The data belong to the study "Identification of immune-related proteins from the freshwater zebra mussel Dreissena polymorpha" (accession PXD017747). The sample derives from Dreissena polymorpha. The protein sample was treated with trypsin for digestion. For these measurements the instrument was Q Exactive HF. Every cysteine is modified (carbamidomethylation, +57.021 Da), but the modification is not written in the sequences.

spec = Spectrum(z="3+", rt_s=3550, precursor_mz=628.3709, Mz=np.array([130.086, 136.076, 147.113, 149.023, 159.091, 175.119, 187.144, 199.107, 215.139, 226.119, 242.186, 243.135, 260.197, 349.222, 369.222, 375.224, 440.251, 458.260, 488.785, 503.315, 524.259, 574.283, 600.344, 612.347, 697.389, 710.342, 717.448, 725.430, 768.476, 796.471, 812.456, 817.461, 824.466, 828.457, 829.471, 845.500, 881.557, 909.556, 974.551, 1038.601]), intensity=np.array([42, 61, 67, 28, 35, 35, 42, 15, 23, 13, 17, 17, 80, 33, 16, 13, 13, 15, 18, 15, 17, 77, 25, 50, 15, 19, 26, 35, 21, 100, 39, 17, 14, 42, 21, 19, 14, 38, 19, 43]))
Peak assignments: y(1) at 147.113 | y(2) at 260.197 | y(3) at 375.224 | y(4) at 503.315 | y(6) at 717.448 | y(8) at 974.551 | b(5) at 612.347 | b(6) at 725.430 | b(7) at 796.471 | b(8) at 909.556 | b(9) at 1038.601 | b(14) 2+ at 812.456 | y(1)-NH3 at 130.086 | y(2)-H2O at 242.186 | a(7) at 768.476 | a(8) at 881.557 | internal-TL-CO at 187.144 | internal-TL at 215.139 | internal-EL at 243.135 | internal-TLKD at 458.260
Peptide: VIRNELALEQTLKDIK
Posterior probability: 50%
Other candidates: VLRNELALEQTLKDIK [50%]
Mass alone cannot separate the I and L versions.
Precursor neutral mass: 1882.091 Da